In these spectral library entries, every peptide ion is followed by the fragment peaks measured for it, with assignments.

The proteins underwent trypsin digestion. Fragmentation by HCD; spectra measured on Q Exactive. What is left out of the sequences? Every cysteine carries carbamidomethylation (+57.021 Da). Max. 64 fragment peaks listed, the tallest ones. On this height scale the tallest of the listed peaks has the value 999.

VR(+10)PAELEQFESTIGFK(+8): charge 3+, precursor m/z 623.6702
101.072  223 = Imm-Q
102.056  362 = Imm-E
110.072  109
120.081  999 = Imm-F
129.067  59
129.102  330
130.050  279
130.087  52
136.076  398
137.104  110
137.117  254 = y1-H2O
143.118  71
147.112  89
155.128  192 = y1
157.134  106
158.045  238
159.078  56
169.097  59
173.129  94
175.120  65
177.102  81
185.128  96
187.145  196
199.181  99
201.124  166
203.067  67
212.105  56
213.161  59
231.061  207
239.095  110
249.160  97 = b2-NH3
256.166  203
273.071  92
295.103  56
298.140  58 = int(PAE)
299.062  63
359.218  82 = y3
388.100  64
516.796  80
523.770  65 = y9-H2O(2+)
563.314  255 = b5
596.256  71
614.255  74
660.378  195 = y6
676.397  175 = b6
684.302  76
789.423  105 = y7
805.438  207 = b7
936.486  76 = y8
Match probability: 99%

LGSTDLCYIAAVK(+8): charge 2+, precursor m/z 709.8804
101.072  449
102.056  209
110.072  403
120.081  885
129.103  170
130.087  140
136.076  725 = Imm-Y
137.105  171
137.117  999 = y1-H2O
143.082  123
143.118  414 = a2
155.127  799 = y1
171.076  139
171.113  682 = b2
173.129  654
183.114  130
185.093  131
185.128  593
185.165  130
189.088  128
199.181  132
201.124  250
226.760  122
231.115  138
254.196  377 = y2
258.145  158 = b3
383.028  161
422.238  136
437.189  132 = int(LCY)
662.271  135
672.413  144 = y6
700.818  142
832.454  256 = y7
945.537  175 = y8
946.510  163
1025.508  149
1060.534  170
1305.646  170 = y12
Match probability: 99%

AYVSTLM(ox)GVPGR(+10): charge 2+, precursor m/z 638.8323
102.056  134
110.072  262
120.081  385
129.103  625
130.086  93
133.043  89
136.076  999 = Imm-Y
137.105  73
137.117  338
141.103  287
143.119  86
147.113  122
155.128  89
175.119  118
178.054  107
181.098  94
185.129  297 = y1
187.145  116 = int(TL-CO)
199.182  87
207.113  765 = a2
210.026  80
215.139  84 = int(TL)
235.108  858 = b2
240.133  84
258.025  85
297.963  89
334.178  90 = b3
339.203  685 = y3
425.021  241
427.021  98
428.847  87
494.194  89
495.292  403 = y5
642.330  219 = y6
755.406  94 = y7
792.452  106
879.485  336
943.482  349 = y9
Match probability: 99%